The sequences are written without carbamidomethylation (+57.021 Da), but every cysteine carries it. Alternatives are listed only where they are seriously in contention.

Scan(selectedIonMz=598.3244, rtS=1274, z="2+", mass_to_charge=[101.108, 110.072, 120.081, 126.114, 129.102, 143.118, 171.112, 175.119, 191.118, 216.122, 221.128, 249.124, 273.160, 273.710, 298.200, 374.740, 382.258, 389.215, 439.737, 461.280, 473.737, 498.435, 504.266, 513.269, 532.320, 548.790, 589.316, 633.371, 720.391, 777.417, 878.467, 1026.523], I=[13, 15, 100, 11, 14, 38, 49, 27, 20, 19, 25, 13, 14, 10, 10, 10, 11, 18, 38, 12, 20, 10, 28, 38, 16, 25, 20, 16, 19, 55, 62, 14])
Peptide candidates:
  VAFTGSTATGKR | 99%
PTMs: none
Formula: C51H86N16O17
Calculated mass: 1194.6357 Da
Precursor error: -1.2 ppm
Share of listed intensity explained: 78%
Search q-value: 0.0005
Measured neutral mass: 1194.634 Da
Order not fixed by the main ion series: T9-K11
Peak labels: {"Imm-F": 120.081, "y9": 878.467, "y8": 777.417, "b2": 171.112, "a2": 143.118, "y10²⁺": 513.269, "y9²⁺": 439.737, "y10-H2O²⁺": 504.266, "y1": 175.119, "y11²⁺": 548.790, "FT-CO internal": 221.128, "p-H2O²⁺": 589.316, "y7": 720.391, "y8²⁺": 389.215, "y6": 633.371, "y5": 532.320, "FT internal": 249.124, "Imm-K": 101.108, "y4": 461.280}

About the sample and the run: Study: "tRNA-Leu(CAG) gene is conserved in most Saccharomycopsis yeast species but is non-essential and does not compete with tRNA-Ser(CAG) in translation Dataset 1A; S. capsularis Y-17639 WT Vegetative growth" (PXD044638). This one is from Saccharomycopsis capsularis. Recorded for this sample: strain: NRRL Y-17639; genotype: wild type; material: cells; medium: YPD agar; time: vegetative growth, 3 days. Proteins were cut into peptides with trypsin. These are HCD spectra acquired on Q Exactive.